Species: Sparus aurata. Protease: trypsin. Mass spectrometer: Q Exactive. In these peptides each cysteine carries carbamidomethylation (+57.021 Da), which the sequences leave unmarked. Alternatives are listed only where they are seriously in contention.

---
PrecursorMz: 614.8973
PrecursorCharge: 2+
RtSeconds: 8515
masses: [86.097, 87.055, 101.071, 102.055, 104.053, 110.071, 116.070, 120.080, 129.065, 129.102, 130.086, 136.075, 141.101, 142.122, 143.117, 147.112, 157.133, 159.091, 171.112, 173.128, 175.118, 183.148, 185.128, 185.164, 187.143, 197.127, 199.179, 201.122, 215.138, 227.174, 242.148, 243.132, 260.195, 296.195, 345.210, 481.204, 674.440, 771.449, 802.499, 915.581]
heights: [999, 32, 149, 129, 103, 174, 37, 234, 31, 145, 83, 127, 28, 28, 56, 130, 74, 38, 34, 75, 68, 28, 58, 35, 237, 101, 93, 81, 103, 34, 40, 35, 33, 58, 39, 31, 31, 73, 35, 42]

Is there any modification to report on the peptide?
No modifications to list.

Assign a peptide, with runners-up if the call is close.
ITVLQLSTLLK
Assignment confidence: 99%
Also possible: none found

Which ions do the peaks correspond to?
86.097,immonium L/I
101.071,immonium Q
129.102,y1-H2O
130.086,y1-NH3
147.112,y1
173.128,internal TV-CO
187.143,a2
197.127,b2-H2O
199.179,internal LL-CO
201.122,internal TV
215.138,b2
227.174,internal LL
242.148,internal LQ
260.195,y2
296.195,b3-H2O
674.440,y6
802.499,y7
915.581,y8

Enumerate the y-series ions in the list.
y1, y2, y6, y7 and y8.